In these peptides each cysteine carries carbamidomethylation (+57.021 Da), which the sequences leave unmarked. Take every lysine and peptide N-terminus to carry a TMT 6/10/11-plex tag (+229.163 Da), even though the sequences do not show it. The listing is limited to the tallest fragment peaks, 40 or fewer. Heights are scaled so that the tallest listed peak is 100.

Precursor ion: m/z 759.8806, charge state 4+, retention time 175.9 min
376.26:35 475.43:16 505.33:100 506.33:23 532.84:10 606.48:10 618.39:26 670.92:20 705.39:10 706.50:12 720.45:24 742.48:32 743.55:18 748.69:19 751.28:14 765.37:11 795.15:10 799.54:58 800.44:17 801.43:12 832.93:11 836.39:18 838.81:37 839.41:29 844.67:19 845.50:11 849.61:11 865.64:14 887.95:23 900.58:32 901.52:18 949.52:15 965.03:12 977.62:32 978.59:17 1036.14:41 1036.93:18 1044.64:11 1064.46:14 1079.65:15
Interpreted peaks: 376.26 y(1)+; 505.33 y(2)+; 618.39 y(3)+; 705.39 y(4)+; 720.45 y(12)++; 1044.64 y(17)++; 765.37 b(4)+; 836.39 b(5)+; 949.52 b(6)+; 1064.46 b(7)+; 799.54 b(11)++; 900.58 b(13)++; 965.03 b(14)++; 1036.14 b(16)++; 1079.65 b(17)++; 506.33 y(2)+ isotope
Assignment: LCYVALDFEQEMAT[Formyl]AASSSSLEK
Confidence: 35%
Other candidates: something unlisted (confidence 65%)
Measured neutral mass: 3035.493 Da

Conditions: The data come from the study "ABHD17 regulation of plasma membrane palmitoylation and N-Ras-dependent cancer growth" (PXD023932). Species: Homo sapiens. The sample: strain: OCI-AML3; material: cells. Proteins were subjected to digestion with trypsin. Dissociation method: CID. Low-resolution MS/MS; allow 0.5 m/z on fragment masses.